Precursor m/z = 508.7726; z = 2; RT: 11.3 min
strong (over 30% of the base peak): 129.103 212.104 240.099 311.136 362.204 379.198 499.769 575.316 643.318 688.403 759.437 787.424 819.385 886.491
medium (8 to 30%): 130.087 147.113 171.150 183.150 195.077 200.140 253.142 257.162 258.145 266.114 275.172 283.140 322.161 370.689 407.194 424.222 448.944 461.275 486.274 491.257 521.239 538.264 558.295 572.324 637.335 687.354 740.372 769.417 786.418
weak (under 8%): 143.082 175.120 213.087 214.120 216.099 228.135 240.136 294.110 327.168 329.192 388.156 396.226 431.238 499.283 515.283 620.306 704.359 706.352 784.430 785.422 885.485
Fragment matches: y1 +K at 147.113, y2 +Q at 275.172, y3 +S at 362.204, y4 +V at 461.275, y5 +N at 575.316, y6 +L at 688.403, y7 +A at 759.437, y1-H2O at 129.103, y1-NH3 at 130.087, y2-H2O at 257.162, y2-NH3 at 258.145, y5-NH3 at 558.295, b2-H2O at 240.099, b3-H2O at 311.136, b4-H2O at 424.222, b5-H2O at 538.264, b6-H2O at 637.335, prec-H2O++ at 499.769, int LN-CO at 200.140, int NV at 214.120, int SQ at 216.099, int LN at 228.135
Top candidate: (+42.01)-TNALNVSQK
Est. probability: 0.99
Share of listed intensity explained: 53%
Cleavages seen: 7 of 8
Protein: BRISC and BRCA1-A complex member 1 (BABAM1, Q9NWV8)
Protein positions: 118-126
Protein's organism: Homo sapiens
Neutral mass: 1015.531 Da
Order taken from the database: T1-N2

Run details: Sample: Homo sapiens. Proteins were digested with trypsin. Precursors were fragmented using HCD.